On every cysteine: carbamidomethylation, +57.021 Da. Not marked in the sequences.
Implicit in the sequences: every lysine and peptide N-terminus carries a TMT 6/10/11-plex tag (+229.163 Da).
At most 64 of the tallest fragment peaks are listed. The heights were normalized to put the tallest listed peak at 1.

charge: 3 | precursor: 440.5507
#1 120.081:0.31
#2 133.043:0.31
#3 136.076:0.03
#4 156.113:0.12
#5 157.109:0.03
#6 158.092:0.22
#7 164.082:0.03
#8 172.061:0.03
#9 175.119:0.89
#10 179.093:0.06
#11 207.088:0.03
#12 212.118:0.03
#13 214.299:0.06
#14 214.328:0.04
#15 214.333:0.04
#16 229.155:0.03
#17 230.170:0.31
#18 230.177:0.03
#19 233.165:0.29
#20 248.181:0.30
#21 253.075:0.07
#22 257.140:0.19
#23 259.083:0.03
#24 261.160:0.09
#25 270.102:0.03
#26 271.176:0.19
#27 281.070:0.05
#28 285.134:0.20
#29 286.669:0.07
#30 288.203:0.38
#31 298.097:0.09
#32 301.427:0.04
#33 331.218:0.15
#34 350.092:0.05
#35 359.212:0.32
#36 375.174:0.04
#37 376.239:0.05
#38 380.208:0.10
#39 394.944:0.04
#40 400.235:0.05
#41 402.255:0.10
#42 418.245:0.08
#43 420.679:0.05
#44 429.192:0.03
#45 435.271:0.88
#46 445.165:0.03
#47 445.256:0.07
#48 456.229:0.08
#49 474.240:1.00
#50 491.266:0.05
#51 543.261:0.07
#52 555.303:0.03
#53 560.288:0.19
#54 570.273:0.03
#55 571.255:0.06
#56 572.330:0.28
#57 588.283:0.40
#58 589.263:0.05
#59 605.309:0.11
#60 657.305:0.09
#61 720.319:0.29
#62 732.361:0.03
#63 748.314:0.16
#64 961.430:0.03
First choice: EDNCHFLR
P(correct): 99%
Monoisotopic mass: 1318.6291 Da
Intensity explained: 80%
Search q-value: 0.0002
From protein: Rap guanine nucleotide exchange factor 4 (Rapgef4, Q9EQZ6)
Taxon: Mus musculus
Residues the ladder does not order: none
Assigned peaks:
175.119	y1
288.203	y2
435.271	y3
572.330	y4
286.669	y4^2
732.361	y5
961.430	y7
359.212	b1
474.240	b2
588.283	b3
748.314	b4
157.109	y1-H2O
158.092	y1-NH3
271.176	y2-NH3
418.245	y3-NH3
555.303	y4-NH3
456.229	b2-H2O
570.273	b3-H2O
571.255	b3-NH3
331.218	a1
560.288	a3
720.319	a4
233.165	int. FL-CO
257.140	int. HF-CO
261.160	int. FL
270.102	int. CH-CO
285.134	int. HF
298.097	int. CH
445.165	int. CHF
120.081	imm. F
133.043	imm. C(cam)
230.170	intact tag

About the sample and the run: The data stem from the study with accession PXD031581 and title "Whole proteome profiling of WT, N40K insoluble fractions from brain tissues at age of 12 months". Sample: Mus musculus. The sample: run type: fraction series; material: hippocampus; time: 12 months of age; extract: RIPA-insoluble fraction (8 M urea, 2% SDS); tmt mix: wild type and N40K transgenic; fraction: 25. Proteins were cut into peptides with trypsin. Run on Q Exactive HF, fragmented with HCD.